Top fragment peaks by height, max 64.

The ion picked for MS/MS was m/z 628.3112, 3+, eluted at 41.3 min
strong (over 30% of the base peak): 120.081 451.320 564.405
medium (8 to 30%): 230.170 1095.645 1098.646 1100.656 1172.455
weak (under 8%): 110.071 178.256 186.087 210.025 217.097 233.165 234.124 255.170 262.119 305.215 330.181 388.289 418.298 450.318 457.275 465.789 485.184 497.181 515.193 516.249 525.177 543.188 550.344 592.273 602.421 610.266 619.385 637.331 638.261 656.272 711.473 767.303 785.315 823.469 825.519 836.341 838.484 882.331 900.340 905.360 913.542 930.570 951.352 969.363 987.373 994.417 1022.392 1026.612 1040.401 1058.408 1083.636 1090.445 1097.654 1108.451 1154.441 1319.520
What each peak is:
451.320 y1
564.405 y2
120.081 imm F
1172.455 b10
969.363 b8-H2O
305.215 cleaved tag
711.473 y3
656.272 b5
1040.401 b9-H2O
1058.408 b9
900.340 b7
234.124 int(NF-CO)
638.261 b5-H2O
767.303 b6-H2O
882.331 b7-H2O
785.315 b6
987.373 b8
485.184 b8-H2O++
1154.441 b10-H2O
1108.451 b10-CH4SO
543.188 b4
525.177 b4-H2O
262.119 int(NF)
110.071 imm H
186.087 int(AN)
592.273 b5-CH4SO
836.341 b7-CH4SO
1319.520 b11
515.193 a4
825.519 y4
994.417 b9-CH4SO
Interpretation: EEM(+15.99)HLEDSANFIK(+304.21) (80%) / EEMH(+15.99)LEDSANFIK(+304.21) (20%)
From protein: Sarcoplasmic/endoplasmic reticulum calcium ATPase 2 (Atp2a2, O55143); Position in protein: 573-585; Organism: Mus musculus; Neutral mass: 1881.912 Da

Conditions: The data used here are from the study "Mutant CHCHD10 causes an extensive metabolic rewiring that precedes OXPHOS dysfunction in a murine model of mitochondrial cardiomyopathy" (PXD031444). The origin of the sample is Mus musculus. Experimental condition: material: heart. Proteolysis was carried out with trypsin. Instrument = Orbitrap Fusion Lumos; fragmentation = HCD.